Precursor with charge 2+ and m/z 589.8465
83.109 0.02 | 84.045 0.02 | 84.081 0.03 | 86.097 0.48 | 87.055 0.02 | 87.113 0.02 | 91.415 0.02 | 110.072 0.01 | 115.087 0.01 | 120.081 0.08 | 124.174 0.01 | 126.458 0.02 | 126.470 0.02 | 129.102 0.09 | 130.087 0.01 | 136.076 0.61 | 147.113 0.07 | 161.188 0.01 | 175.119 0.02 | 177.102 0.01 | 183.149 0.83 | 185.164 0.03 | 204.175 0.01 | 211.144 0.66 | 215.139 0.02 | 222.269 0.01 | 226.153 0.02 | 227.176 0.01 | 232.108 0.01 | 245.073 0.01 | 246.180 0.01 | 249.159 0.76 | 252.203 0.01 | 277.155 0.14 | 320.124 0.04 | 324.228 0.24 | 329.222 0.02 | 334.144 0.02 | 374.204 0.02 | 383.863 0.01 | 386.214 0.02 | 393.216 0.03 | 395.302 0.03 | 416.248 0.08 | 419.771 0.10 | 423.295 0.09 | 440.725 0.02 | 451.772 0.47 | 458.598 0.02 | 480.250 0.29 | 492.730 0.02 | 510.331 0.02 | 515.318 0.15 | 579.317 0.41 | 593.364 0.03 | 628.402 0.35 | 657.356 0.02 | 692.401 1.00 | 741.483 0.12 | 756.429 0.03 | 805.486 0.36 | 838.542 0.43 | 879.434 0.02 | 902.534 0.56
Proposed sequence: LYPLLVSM[+15.9949]VK (99%)
Elemental formula: C56H95N11O14S; Calculated monoisotopic mass: 1177.6781 Da; Precursor mass error: +0.3 ppm; Explained intensity: 92%; Bond coverage: 8 of 9; Source protein: MON2 protein (SMACR_03354, A0A8S8ZKV0); Position in protein: 1726-1735; Protein's organism: Sordaria macrospora
Interpreted peaks: 147.11 y1 | 246.18 y2 | 393.22 y3 | 480.25 y4 | 579.32 y5 | 692.40 y6 | 805.49 y7 | 902.53 y8 | 451.77 y8(2+) | 277.16 b2 | 374.20 b3 | 129.10 y1-H2O | 130.09 y1-NH3 | 416.25 y4-CH4SO | 515.32 y5-CH4SO | 628.40 y6-CH4SO | 741.48 y7-CH4SO | 838.54 y8-CH4SO | 419.77 y8-CH4SO(2+) | 249.16 a2 | 183.15 PL-CO internal | 211.14 PL internal | 227.18 LL internal | 324.23 PLL internal | 334.14 VSM[+15.9949] internal | 423.30 PLLV internal | 510.33 PLLVS internal | 84.08 Imm-K-NH3 | 86.10 Imm-L/I | 136.08 Imm-Y

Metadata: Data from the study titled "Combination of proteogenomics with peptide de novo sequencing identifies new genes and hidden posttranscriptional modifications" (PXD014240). Source organism: Sordaria macrospora. The sample: strain: R19027 (wild type); genotype: wild type; genome: PRJNA391581; material: mycelium; time: 7 days; medium: BMM liquid medium; method: trypsin digestion, pH 8. Proteins were cut into peptides with trypsin.